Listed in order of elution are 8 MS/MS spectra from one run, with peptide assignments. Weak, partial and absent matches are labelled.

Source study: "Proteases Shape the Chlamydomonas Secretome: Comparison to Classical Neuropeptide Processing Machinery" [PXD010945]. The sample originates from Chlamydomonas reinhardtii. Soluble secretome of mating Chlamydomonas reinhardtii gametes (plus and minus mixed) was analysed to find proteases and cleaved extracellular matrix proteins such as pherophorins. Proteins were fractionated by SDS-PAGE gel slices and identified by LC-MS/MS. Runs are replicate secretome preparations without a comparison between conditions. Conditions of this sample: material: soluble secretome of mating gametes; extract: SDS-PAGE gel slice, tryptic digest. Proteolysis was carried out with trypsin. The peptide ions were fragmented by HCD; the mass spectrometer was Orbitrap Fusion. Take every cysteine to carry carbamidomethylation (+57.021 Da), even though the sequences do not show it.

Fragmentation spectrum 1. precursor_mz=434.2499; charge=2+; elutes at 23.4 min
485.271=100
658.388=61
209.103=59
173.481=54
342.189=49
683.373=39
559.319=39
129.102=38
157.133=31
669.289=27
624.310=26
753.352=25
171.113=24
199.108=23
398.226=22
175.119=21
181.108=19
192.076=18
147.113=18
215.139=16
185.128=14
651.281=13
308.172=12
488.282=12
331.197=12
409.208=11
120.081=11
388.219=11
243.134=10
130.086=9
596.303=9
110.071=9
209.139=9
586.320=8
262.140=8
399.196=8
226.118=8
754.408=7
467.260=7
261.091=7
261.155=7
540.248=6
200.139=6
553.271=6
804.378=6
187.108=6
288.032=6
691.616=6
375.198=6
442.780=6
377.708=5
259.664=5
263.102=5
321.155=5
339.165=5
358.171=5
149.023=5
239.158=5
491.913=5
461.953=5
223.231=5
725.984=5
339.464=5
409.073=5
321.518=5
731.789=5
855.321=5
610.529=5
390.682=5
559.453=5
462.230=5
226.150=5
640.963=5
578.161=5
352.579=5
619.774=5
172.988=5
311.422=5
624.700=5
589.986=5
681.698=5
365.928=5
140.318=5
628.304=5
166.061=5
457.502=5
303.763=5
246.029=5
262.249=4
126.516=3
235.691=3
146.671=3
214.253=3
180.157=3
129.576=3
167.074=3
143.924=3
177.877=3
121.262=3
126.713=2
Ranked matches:
1. LAPTPGPSK | 99%
Modifications: none; Elemental formula: C39H66N10O12; Mass error: -1.1 ppm; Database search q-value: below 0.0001
Assignments: y1-H2O = 129.102, y1-NH3 = 130.086, y1 = 147.113, a2 = 157.133, b2 = 185.128, y3 = 331.197, internal PGPS = 339.165, y7^2 = 342.189, y8^2 = 377.708, y4 = 388.219, y5-H2O = 467.260, y5 = 485.271, y6 = 586.320, y7 = 683.373, y8 = 754.408
Apparently also in the isolation window: AHVALAER, 2+, precursor 433.75. Ions: y1 = 175.119, b2 = 209.103, b3 = 308.172, y3 = 375.198, y4 = 488.282, y5 = 559.319, y6 = 658.388

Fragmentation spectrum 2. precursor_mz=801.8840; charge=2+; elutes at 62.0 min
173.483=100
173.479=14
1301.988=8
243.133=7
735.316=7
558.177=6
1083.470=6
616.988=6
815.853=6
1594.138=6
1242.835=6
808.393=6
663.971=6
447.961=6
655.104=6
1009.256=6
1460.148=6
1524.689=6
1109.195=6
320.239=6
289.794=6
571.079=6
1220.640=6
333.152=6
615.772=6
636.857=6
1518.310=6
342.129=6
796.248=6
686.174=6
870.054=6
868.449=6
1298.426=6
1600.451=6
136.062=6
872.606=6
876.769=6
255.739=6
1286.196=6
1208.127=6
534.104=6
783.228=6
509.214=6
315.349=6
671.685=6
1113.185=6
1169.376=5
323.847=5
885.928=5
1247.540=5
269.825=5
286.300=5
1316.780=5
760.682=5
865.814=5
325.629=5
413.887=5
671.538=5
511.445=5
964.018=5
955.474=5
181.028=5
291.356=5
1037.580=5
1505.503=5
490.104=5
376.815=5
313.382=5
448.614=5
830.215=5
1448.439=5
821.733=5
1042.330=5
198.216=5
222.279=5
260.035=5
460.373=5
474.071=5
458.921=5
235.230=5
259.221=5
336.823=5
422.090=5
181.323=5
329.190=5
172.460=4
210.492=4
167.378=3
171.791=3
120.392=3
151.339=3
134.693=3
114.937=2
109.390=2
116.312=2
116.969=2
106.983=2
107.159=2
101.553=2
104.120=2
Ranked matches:
1. LEQQLQGASGSGGEEL | 60%
Assignments: b2 = 243.133, y8 = 735.316, b8 = 868.449, b9 = 955.474

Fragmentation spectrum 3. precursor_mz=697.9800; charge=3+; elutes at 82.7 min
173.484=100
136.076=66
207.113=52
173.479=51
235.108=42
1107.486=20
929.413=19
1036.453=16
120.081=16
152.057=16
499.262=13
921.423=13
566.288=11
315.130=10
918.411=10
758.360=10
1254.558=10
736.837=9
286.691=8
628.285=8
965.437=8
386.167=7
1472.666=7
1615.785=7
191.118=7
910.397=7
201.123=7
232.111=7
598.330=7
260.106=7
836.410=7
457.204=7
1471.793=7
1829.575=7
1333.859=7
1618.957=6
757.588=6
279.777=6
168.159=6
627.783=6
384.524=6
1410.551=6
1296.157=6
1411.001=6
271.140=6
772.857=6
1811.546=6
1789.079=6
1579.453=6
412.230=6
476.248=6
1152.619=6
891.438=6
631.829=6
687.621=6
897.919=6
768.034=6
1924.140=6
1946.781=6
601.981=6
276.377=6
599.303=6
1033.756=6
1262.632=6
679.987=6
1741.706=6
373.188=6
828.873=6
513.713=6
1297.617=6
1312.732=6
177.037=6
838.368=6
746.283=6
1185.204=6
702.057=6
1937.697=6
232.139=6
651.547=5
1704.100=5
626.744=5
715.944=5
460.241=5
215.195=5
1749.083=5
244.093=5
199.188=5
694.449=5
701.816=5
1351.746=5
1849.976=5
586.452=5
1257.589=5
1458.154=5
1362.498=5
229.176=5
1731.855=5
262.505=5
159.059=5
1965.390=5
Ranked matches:
1. YAADQAAFFADYCVSHQK | 99%
Modifications: only the fixed ones; Elemental formula: C94H130N24O29S; Mass error: +1.2 ppm; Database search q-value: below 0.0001
Assignments: immonium F = 120.081, immonium Y = 136.076, a2 = 207.113, b2 = 235.108, internal QAA = 271.140, internal ADQ = 315.130, internal AADQ = 386.167, y3 = 412.230, y4 = 499.262, y5 = 598.330, y10^2 = 627.783, y10^2 isotope = 628.285, y12^2 = 736.837, y6 = 758.360, b8 = 838.368, y7 = 921.423, y16^2 = 929.413, y8 = 1036.453, y9 = 1107.486, y10 = 1254.558, y12 = 1472.666

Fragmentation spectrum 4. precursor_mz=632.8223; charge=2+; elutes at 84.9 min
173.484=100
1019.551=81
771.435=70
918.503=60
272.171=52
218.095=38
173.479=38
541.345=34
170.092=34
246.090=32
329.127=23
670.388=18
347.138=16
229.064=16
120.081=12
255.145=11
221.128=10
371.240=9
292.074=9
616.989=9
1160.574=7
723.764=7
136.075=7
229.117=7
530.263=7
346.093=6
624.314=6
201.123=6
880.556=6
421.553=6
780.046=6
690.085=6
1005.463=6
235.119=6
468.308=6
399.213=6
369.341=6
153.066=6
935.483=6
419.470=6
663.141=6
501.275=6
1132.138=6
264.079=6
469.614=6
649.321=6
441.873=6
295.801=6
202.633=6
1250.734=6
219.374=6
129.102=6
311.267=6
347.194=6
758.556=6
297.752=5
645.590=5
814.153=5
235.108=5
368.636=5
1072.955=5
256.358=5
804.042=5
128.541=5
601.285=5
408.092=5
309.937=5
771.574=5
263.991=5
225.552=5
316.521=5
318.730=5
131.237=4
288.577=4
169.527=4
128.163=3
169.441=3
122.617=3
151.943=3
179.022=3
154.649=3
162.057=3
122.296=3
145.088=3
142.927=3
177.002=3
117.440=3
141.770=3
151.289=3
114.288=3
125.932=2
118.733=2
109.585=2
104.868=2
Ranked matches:
1. NMTFTEGLVPR | 99%
Modifications: none; Elemental formula: C55H89N15O17S; Mass error: +1.5 ppm; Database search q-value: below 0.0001
Assignments: immonium F = 120.081, a2 = 218.095, b2-NH3 = 229.064, b2 = 246.090, y2-NH3 = 255.145, y2 = 272.171, b3-H2O = 329.127, b3 = 347.138, y3 = 371.240, y9-H2O^2 = 501.275, y5 = 541.345, y6 = 670.388, y7 = 771.435, y8 = 918.503, y9 = 1019.551

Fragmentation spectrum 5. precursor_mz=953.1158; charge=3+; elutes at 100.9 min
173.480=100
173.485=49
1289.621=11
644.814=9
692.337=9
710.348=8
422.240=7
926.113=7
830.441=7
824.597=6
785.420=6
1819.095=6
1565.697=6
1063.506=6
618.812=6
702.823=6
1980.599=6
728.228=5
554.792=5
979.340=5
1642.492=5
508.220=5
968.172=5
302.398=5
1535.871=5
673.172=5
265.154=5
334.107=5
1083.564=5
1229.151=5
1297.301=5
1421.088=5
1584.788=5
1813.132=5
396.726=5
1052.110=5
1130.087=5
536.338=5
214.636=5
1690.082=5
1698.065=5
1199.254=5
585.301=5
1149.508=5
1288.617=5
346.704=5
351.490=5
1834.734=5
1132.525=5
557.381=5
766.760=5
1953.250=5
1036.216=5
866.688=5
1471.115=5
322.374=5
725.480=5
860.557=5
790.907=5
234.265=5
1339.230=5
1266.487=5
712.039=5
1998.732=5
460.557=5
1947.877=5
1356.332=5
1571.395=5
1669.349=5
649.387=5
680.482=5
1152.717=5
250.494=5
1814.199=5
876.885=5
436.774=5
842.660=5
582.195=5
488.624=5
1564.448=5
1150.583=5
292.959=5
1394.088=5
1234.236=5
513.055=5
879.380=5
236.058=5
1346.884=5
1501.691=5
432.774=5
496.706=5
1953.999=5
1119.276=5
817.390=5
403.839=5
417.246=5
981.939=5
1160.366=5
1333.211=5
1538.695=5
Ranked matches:
1. IHTDGSVVNLAEAM(ox)DPQYDSLYAGFK | 90%
Modifications: oxidation on M14; Elemental formula: C126H189N31O43S; Mass error: -0.7 ppm; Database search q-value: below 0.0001
Assignments: y4 = 422.240, y5 = 585.301, b12^2 = 618.812, y11^2 = 644.814, b7-H2O = 692.337, b7 = 710.348, y7 = 785.420, y9 = 1063.506, y11 = 1288.617

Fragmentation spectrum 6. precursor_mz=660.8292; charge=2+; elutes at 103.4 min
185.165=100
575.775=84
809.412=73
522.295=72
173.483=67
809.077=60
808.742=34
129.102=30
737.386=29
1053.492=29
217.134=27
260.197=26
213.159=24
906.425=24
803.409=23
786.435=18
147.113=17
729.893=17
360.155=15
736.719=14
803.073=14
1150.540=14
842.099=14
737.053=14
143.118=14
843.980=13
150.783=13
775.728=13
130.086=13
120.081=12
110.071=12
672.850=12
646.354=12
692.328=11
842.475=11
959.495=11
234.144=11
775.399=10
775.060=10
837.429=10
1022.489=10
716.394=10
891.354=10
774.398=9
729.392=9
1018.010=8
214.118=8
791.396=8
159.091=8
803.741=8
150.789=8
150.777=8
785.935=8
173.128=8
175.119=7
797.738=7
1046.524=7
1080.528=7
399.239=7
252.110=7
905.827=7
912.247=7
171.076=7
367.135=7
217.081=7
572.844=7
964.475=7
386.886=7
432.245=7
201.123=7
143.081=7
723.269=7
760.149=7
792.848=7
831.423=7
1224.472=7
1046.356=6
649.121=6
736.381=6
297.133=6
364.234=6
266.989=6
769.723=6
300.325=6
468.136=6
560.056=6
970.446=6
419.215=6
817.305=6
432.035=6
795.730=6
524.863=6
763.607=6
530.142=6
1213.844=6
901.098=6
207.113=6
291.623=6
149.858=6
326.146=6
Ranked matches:
1. GLPFDVMEGDIK | 99%
Modifications: none; Elemental formula: C59H93N13O19S; Mass error: +0.5 ppm; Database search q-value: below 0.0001
Assignments: immonium F = 120.081, y1-H2O = 129.102, y1-NH3 = 130.086, a2 = 143.118, y1 = 147.113, y2 = 260.197, y4 = 432.245, y10^2 = 575.775, y6 = 692.328, y7 = 791.396, y8 = 906.425, y9 = 1053.492, y10 = 1150.540

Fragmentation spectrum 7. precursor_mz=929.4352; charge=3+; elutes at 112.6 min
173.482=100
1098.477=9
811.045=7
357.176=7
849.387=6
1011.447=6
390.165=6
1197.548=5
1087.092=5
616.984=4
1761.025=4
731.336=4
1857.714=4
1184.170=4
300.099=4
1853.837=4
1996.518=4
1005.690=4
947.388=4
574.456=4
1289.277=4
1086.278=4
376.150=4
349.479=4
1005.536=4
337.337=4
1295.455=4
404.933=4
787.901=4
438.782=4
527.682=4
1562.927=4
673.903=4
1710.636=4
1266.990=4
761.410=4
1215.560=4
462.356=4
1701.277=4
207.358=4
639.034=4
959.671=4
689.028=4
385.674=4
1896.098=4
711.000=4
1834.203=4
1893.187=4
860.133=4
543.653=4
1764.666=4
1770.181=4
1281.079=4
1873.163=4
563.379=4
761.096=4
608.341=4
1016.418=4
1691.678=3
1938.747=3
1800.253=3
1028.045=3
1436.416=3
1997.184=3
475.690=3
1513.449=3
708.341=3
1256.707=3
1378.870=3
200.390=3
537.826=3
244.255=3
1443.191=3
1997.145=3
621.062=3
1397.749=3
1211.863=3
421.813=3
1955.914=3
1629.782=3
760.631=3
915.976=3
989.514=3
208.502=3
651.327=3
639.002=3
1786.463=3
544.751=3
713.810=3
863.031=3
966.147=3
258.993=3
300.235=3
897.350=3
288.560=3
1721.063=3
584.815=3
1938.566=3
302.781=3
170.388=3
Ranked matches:
1. AGIDPYDGGAVAPYELVSFTSCFHGR | 60%
Assignments: b4 = 357.176, y8 = 1011.447, y9 = 1098.477, y10 = 1197.548, y22^2 = 1215.560

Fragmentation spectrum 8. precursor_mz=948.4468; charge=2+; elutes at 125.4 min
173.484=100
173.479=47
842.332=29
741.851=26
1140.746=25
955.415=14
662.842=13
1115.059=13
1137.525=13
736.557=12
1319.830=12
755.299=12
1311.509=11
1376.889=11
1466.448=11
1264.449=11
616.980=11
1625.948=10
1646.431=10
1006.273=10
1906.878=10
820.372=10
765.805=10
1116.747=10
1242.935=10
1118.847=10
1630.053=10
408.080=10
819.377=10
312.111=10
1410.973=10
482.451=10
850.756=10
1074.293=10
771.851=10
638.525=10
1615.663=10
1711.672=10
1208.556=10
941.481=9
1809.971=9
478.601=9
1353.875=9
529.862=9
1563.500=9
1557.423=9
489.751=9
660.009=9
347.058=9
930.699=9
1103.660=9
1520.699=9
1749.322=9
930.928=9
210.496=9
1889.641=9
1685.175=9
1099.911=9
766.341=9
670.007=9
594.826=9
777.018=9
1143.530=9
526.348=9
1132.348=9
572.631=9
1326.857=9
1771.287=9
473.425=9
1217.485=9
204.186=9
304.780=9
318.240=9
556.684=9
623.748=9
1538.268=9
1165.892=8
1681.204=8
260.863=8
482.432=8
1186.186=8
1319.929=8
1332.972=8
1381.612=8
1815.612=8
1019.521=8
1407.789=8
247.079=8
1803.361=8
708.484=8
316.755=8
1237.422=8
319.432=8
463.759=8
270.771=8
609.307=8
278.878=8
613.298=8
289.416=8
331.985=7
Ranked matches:
1. DLANPLAM(ox)VLSAAM(ox)MCR | 45%
2. DLANPLAM(ox)VLSAAMM(ox)CR | 45%
The fragments leave the site open.
Assignments (top candidate): y13^2 = 741.851, y6 = 755.299, y7 = 842.332, b9 = 941.481, y8 = 955.415, y10-CH4SO = 1137.525, y11-CH4SO = 1208.556